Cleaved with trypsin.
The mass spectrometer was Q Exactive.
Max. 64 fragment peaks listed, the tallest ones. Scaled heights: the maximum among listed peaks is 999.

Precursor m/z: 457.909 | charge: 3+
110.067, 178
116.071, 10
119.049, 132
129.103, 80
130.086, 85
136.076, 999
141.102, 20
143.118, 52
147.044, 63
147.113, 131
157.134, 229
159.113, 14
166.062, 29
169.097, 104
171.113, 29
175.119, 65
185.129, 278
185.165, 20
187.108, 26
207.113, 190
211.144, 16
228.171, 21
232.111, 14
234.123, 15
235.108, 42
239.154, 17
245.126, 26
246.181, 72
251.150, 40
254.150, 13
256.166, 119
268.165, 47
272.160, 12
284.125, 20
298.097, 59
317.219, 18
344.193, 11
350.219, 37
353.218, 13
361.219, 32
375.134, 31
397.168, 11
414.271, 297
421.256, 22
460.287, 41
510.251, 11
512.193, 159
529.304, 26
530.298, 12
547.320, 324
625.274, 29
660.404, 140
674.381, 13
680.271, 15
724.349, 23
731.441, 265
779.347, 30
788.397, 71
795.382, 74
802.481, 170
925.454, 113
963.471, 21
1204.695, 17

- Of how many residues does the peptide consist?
  Residue count: 12.

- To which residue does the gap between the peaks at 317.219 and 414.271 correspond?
  Gap of 97.052 observed, consistent with residue mass 97.053 for proline (P).

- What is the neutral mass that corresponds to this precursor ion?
  1370.705 Da, found by subtracting 1.00728 from the m/z and multiplying the difference by 3.

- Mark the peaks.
  y(1) (147.113), y(2) (246.181), y(3) (317.219), y(3) 2+ (159.113), y(4) (414.271), y(5) (529.304), y(7) (788.397), y(8) (925.454), b(2) (235.108), y(1)-H2O (129.103), y(1)-NH3 (130.086), y(2)-H2O (228.171), a(2) (207.113), internal PAV (268.165), internal DPA (284.125), internal VIH (350.219), internal C[+57.0215]VD (375.134), internal HC[+57.0215]V (397.168), internal AVIH (421.256), internal VIHC[+57.0215] (510.251), internal HC[+57.0215]VD (512.193), Imm-Y (136.076)

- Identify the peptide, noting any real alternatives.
  1) YAVIHC[+57.0215]VDPAVK (high)
Likely interfering peptide: LAAISVVSR, 2+, precursor 458.29. Ions: y(1) (175.119), b(2) (185.129), b(3) (256.166), y(3) (361.219), y(4) (460.287), y(5) (547.320), y(6) (660.404), y(7) (731.441), y(8) (802.481)